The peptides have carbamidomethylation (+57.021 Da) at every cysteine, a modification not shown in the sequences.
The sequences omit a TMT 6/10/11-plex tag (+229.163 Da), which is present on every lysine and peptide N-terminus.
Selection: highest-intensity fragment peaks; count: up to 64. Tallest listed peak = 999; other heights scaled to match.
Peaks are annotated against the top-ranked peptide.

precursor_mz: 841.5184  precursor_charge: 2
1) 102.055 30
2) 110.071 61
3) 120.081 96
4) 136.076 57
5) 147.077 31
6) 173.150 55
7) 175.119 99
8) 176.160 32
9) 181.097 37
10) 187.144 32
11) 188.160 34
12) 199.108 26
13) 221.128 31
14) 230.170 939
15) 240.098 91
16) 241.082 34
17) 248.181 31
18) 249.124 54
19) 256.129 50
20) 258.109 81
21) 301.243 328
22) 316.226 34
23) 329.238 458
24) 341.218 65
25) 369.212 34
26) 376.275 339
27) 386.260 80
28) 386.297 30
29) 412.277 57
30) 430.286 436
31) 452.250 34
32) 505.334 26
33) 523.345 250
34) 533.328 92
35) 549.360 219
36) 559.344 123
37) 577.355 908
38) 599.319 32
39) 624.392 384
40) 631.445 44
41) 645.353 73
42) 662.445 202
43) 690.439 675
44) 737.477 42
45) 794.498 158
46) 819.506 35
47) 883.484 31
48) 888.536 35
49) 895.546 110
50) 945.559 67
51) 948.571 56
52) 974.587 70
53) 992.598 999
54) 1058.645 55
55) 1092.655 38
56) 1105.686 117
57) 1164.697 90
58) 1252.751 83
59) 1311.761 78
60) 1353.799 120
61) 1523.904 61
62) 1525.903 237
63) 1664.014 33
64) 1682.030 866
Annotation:
ion	m/z
y(1)	376.275
y(2)	523.345
y(3)	624.392
y(4)	737.477
y(5)	794.498
y(6)	895.546
y(7)	992.598
y(8)	1105.686
y(9)	1252.751
y(10)	1353.799
b(1)	329.238
b(2)	430.286
b(3)	577.355
b(4)	690.439
b(6)	888.536
b(7)	945.559
b(8)	1058.645
y(2)-H2O	505.334
y(7)-H2O	974.587
b(2)-H2O	412.277
b(3)-H2O	559.344
a(1)	301.243
a(3)	549.360
a(4)	662.445
precursor	1682.030
int(PT-H2O)	181.097
int(PT)	199.108
int(TF-CO)	221.128
int(TF)	249.124
int(PTG)	256.129
int(LPTG)	369.212
imm F	120.081
tag ion	230.170
Candidate sequences:
1) VTFLPTGITFK	very high
Mods: only the fixed ones
Elemental formula: C76[13C]8H134N14[15N]2O19
Error: +0.1 ppm
Explained intensity: 82%
Backbone bonds with an ion: 10 of 10
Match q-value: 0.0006
Taxon: Homo sapiens
Residues whose order the peaks leave open: none

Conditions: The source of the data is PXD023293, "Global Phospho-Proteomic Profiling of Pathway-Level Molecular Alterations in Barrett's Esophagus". This sample is of Homo sapiens origin. The sample: material: esophageal biopsy; multiplexed: Barrett's esophagus, paired adjacent normal and non-Barrett's control biopsies. The digesting enzyme was trypsin. The peptides were measured on Q Exactive HF-X. Processing: isotope clusters collapsed and converted to charge 1; other peaks left as measured.